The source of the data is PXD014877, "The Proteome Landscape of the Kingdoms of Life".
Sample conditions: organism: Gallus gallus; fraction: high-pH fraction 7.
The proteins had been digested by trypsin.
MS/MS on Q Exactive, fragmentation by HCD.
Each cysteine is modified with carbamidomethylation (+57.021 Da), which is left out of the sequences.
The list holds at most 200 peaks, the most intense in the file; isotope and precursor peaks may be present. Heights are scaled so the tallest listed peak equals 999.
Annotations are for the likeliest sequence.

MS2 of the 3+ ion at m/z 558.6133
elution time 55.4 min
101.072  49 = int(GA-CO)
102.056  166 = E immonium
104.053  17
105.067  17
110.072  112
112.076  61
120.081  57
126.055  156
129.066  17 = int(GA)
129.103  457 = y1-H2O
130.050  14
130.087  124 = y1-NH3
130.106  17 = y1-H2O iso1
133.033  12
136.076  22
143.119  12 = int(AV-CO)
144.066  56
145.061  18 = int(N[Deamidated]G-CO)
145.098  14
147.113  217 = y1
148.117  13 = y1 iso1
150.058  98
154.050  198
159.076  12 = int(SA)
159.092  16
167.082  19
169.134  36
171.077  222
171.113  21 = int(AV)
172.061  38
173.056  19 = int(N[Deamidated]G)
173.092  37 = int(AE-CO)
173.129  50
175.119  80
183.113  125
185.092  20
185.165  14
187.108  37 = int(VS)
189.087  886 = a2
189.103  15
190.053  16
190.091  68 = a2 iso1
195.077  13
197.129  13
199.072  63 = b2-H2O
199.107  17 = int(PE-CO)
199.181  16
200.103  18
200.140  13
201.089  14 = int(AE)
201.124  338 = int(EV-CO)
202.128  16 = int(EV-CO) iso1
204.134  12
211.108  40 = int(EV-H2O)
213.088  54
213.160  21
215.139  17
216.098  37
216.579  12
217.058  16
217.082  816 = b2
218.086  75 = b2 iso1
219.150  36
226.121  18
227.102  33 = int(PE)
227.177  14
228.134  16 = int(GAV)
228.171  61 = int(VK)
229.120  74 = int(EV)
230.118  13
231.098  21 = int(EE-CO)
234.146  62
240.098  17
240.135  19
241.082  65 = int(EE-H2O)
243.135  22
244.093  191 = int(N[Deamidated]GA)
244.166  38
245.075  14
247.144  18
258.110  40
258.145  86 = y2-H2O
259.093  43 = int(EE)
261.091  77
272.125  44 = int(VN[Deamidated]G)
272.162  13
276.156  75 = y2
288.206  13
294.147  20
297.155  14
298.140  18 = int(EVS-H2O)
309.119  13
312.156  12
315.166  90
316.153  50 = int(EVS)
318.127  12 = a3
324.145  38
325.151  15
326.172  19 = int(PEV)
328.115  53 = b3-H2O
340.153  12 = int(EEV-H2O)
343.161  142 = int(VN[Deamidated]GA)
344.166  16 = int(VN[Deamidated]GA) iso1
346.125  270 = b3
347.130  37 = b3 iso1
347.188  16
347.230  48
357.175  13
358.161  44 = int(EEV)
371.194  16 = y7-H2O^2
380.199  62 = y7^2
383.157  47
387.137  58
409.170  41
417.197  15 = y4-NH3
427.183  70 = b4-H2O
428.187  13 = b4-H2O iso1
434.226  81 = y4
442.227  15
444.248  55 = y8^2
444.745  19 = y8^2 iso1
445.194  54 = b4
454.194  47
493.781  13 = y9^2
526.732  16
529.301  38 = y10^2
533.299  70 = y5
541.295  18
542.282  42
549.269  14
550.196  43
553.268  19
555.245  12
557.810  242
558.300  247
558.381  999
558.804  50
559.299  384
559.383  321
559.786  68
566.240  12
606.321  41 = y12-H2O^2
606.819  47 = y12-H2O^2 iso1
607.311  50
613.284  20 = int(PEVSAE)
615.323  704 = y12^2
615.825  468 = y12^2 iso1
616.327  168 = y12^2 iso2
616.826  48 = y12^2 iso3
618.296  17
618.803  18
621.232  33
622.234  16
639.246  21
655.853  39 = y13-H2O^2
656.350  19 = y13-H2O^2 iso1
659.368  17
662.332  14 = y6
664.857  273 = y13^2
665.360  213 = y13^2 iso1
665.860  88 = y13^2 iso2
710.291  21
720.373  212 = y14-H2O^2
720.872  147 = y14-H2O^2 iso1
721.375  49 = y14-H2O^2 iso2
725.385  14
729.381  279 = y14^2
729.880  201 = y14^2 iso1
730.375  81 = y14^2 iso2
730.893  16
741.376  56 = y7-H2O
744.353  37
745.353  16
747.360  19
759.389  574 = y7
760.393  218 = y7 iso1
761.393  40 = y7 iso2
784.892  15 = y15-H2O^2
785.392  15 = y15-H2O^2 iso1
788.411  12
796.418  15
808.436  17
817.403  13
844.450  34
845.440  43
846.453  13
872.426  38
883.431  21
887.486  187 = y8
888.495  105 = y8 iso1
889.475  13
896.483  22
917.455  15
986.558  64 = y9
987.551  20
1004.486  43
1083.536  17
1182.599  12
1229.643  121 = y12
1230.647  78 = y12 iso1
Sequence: SEEVN[Deamidated]GAVKPEVSAEK
Match confidence: confident
Modifications: deamidation on N5; Molecular formula: C70H116N18O29; Share of listed intensity explained: 63%; Cleavages seen: 12 of 15; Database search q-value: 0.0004; From protein: DNA (cytosine-5)-methyltransferase 1 (DNMT1, Q92072); Protein positions: 200-215; Taxon: Gallus gallus; Measured neutral mass: 1672.818 Da